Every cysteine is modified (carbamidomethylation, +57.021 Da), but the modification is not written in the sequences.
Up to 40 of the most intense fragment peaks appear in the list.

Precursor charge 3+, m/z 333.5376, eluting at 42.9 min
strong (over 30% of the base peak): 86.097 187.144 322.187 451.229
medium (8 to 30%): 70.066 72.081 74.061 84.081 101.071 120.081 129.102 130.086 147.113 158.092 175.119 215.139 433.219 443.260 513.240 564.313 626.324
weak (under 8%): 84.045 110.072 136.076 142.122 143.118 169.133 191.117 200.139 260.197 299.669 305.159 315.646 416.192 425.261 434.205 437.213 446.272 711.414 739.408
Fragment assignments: 147.113 (y1+ +K) | 74.061 (y1++) | 260.197 (y2+ +I) | 187.144 (y3++ +L) | 443.260 (y8++) | 626.324 (b6+) | 739.408 (b7+ +L) | 129.102 (y1-H2O+) | 130.086 (y1-NH3+) | 143.118 (a2+) | 711.414 (a7+) | 70.066 (immonium P) | 84.081 (immonium K-NH3) | 86.097 (immonium L/I)
Candidate peptides: {"LGSRPDLIK": "high, 99%"}
Elemental formula: C44H79N13O13
Theoretical neutral mass: 997.5920 Da
Matched intensity: 56%
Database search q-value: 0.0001

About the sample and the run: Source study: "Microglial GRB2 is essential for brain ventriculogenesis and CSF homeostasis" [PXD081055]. Sample species: Mus musculus. Digestion was done with trypsin. Data were collected with HCD fragmentation on Q Exactive Plus.